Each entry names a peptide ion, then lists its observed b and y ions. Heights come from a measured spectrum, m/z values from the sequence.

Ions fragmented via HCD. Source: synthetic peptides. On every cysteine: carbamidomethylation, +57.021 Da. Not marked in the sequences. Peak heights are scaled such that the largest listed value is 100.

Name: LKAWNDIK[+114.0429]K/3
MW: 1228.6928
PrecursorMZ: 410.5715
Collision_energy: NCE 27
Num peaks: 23
147.113 24 y1
242.186 37 b2
250.155 2 b4(2+)
251.671 2 y3(2+)
307.176 5 b5(2+)
309.184 2 y4(2+)
313.223 12 b3
364.690 21 b6(2+)
366.206 10 y5(2+)
389.251 100 y2
459.246 4 y6(2+)
494.764 4 y7(2+)
499.303 8 b4
502.335 31 y3
542.301 2 b8(2+)
558.812 59 y8(2+)
613.346 6 b5
617.362 37 y4
728.373 57 b6
731.405 39 y5
841.457 6 b7
917.484 7 y6
988.521 5 y7

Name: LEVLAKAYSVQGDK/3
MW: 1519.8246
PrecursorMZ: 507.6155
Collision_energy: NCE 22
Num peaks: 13
243.134 32 b2
319.161 2 y3
342.202 5 b3
447.220 2 y4
498.261 3 y9(2+)
533.780 9 y10(2+)
546.288 2 y5
590.322 26 y11(2+)
633.320 4 y6
639.856 100 y12(2+)
704.378 24 y13(2+)
796.384 2 y7
867.421 4 y8

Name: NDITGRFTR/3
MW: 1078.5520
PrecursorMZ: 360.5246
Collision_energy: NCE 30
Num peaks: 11
175.119 17 y1
230.077 5 b2
276.167 3 y2
290.172 2 y4(2+)
318.682 49 y5(2+)
329.169 2 b6(2+)
343.161 2 b3
369.206 100 y6(2+)
423.235 8 y3
425.748 29 y7(2+)
483.262 16 y8(2+)

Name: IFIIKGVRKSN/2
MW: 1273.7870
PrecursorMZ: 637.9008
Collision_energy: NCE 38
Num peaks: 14
133.061 15 y1
220.093 3 y2
261.160 100 b2
374.244 22 b3
394.741 13 y7(2+)
451.283 13 y8(2+)
504.289 3 y4
507.825 10 y9(2+)
581.359 14 y10(2+)
603.357 3 y5
660.379 52 y6
788.474 49 y7
901.558 44 y8
1014.642 24 y9

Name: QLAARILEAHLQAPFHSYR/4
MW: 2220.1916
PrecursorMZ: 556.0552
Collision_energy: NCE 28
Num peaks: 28
175.119 5 y1
242.150 9 b2
281.640 23 y4(2+)
313.187 5 b3
403.701 23 y6(2+)
419.216 18 y10(3+)
425.214 36 y3
439.219 9 y7(2+)
442.895 41 y11(3+)
503.249 9 y8(2+)
523.604 5 y13(3+)
559.791 36 y9(2+)
562.273 27 y4
608.862 5 b11(2+)
628.320 18 y10(2+)
637.011 9 y16(3+)
660.690 100 y17(3+)
663.839 14 y11(2+)
698.385 27 y18(3+)
708.410 18 b13(2+)
709.342 9 y5
728.360 9 y12(2+)
806.394 45 y6
830.470 9 b15(2+)
877.432 18 y7
895.536 9 b8
966.573 9 b9
1005.490 9 y8

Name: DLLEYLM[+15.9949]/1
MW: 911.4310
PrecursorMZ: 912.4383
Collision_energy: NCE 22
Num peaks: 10
166.053 11 y1
229.118 3 b2
279.137 31 y2
342.202 8 b3
442.201 79 y3
471.245 32 b4
571.243 34 y4
634.308 85 b5
684.327 18 y5
747.392 100 b6

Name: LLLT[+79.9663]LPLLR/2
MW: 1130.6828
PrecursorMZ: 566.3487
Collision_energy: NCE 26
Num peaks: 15
175.119 7 y1
227.175 76 b2
249.674 1 y4(2+)
288.203 3 y2
340.259 10 b3
401.287 3 y3
453.265 28 y7(2+)
498.340 100 y4
509.807 21 y8(2+)
521.273 4 b4
611.424 27 y5
634.358 2 b5
792.438 16 y6
905.522 33 y7
1018.606 4 y8

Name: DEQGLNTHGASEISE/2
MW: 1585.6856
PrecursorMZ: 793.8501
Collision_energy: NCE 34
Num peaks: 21
148.060 41 y1
235.092 100 y2
245.077 30 b2
348.177 5 y3
373.135 11 b3
430.157 15 b4
543.241 5 b5
555.744 1 b11(2+)
635.288 1 y6
758.332 3 b7
829.369 5 y8
895.390 7 b8
930.416 3 y9
952.412 6 b9
1023.449 11 b10
1044.459 4 y10
1110.481 7 b11
1157.543 2 y11
1214.565 5 y12
1239.524 26 b12
1352.608 5 b13

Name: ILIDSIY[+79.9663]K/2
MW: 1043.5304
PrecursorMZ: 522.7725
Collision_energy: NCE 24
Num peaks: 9
147.113 6 y1
227.175 81 b2
390.142 8 y2
409.688 7 y6(2+)
466.230 5 y7(2+)
590.259 16 y4
705.286 26 y5
818.370 100 y6
931.454 17 y7

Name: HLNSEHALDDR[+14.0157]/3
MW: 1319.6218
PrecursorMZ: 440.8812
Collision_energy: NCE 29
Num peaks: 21
189.135 37 y1
251.150 37 b2
304.162 71 y2
359.667 86 b6(2+)
365.193 6 b3
370.688 37 y6(2+)
395.186 24 b7(2+)
419.188 27 y3
435.209 8 y7(2+)
452.225 11 b4
478.725 7 y8(2+)
509.241 12 b9(2+)
532.273 61 y4
535.747 28 y9(2+)
581.268 68 b5
592.289 34 y10(2+)
603.310 100 y5
718.327 2 b6
740.369 19 y6
869.411 3 y7
956.443 5 y8

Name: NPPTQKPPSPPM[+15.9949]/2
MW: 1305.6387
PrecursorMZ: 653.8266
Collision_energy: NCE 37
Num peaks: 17
166.053 10 y1
212.103 11 b2
263.106 44 y2
309.156 11 b3
360.159 100 y3
447.191 4 y4
538.262 2 b5
544.244 3 y5
548.279 6 y10(2+)
596.805 14 y11(2+)
641.296 65 y6
666.357 2 b6
769.391 15 y7
897.450 5 y8
947.495 2 b9
998.498 9 y9
1095.550 16 y10